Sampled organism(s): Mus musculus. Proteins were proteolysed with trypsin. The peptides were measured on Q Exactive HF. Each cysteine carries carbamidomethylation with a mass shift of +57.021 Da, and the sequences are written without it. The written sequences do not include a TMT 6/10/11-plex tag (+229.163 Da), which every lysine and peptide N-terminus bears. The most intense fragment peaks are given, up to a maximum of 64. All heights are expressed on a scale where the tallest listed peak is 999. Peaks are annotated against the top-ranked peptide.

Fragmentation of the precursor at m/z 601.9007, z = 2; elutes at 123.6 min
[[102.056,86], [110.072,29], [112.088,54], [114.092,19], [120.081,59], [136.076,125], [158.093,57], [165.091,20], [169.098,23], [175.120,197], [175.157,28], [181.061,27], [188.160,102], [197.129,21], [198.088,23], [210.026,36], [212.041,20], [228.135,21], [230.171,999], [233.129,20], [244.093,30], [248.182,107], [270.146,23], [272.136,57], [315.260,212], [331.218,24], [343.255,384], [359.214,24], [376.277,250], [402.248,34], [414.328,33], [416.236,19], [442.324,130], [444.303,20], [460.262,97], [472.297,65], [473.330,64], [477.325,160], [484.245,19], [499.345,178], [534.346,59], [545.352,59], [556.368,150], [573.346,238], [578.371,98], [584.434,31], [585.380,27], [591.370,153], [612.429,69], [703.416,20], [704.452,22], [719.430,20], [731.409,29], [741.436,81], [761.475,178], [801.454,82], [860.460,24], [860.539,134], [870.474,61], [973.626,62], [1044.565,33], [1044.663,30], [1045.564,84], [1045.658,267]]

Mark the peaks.
y1 at 376.277, y2 at 477.325, y3 at 534.346, y4 at 591.370, y5 at 704.452, y6 at 761.475, y7 at 860.539, b1 at 343.255, b2 at 442.324, b3 at 499.345, b4 at 612.429, a1 at 315.260, a2 at 414.328, a4 at 584.434, internal GLG at 228.135, cleaved tag at 230.171

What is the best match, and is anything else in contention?
LVGLGGTK (very high)

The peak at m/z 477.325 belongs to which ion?
The peak at m/z 477.325 is assigned to y2, which represents the last 2 residues (TK), charge 1+.

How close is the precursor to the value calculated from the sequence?
Calculated m/z 601.8973 implies an error of +5.7 ppm.